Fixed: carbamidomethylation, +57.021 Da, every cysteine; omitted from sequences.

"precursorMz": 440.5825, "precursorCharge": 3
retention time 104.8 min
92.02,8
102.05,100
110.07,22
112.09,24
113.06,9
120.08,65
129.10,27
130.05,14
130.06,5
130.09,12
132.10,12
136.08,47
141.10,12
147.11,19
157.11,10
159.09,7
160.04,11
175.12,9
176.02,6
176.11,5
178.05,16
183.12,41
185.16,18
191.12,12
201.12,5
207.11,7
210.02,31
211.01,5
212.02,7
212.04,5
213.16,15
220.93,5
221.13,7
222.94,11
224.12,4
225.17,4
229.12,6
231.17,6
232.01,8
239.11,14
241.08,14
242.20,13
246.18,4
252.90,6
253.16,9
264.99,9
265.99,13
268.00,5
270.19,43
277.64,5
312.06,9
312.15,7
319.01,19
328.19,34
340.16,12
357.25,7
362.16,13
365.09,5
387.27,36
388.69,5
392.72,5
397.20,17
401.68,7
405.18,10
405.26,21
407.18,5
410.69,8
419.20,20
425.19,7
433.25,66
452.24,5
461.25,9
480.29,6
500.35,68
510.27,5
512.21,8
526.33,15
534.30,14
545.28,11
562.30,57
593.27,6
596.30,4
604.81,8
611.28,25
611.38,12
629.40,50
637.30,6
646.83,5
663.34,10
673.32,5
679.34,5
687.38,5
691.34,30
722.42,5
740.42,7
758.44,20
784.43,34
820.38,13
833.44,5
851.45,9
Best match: RLYEEEIRVL
Estimated probability: 0.99
Molecular formula: C59H98N16O18
Theoretical neutral mass: 1318.7245 Da
Precursor neutral mass: 1318.726 Da
Order not fixed by the main ion series: R1-L2
Peak assignments:
  102.05 imm(E)
  112.09 imm(R-NH3)
  132.10 y1
  136.08 imm(Y)
  213.16 y2-H2O
  231.17 y2
  242.20 a2
  253.16 b2-NH3
  270.19 b2
  387.27 y3
  405.26 a3
  433.25 b3
  500.35 y4
  534.30 a4
  545.28 b8 2+
  562.30 b4
  611.38 y5-H2O
  629.40 y5
  673.32 b5-H2O
  691.34 b5
  740.42 y6-H2O
  758.44 y6
  820.38 b6

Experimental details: Species in the dataset: Homo sapiens and Mus musculus. The digestion used trypsin. The spectra were recorded on Q Exactive.